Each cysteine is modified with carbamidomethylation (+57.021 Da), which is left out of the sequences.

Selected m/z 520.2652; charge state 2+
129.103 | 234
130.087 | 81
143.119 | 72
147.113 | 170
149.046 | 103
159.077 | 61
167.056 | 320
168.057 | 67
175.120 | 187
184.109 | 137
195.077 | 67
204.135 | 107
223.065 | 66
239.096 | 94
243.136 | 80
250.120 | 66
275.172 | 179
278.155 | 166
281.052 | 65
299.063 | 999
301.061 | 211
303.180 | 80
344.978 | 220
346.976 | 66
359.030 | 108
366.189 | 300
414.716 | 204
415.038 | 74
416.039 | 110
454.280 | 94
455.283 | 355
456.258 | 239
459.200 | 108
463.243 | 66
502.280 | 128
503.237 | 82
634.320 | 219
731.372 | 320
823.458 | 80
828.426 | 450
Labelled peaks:
175.120  y1 +R
634.320  y6
731.372  y7 +P
366.189  y7^2
828.426  y8 +P
414.716  y8^2
463.243  y9^2 +P
195.077  b2-17
184.109  a2
Call: NPPPPSSSTR
Reliability: confident, 99%
Also possible: none
Modified residues: none | Elemental formula: C43H70N14O16 | Monoisotopic mass: 1038.5094 Da | Error: +6.2 ppm | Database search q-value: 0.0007 | Protein match: Expressed protein (At2g33845, Q8RYC3) | Precursor neutral mass: 1038.516 Da

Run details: Sample origin: Arabidopsis thaliana. Digest: trypsin. Tandem mass spectra were obtained on Q Exactive.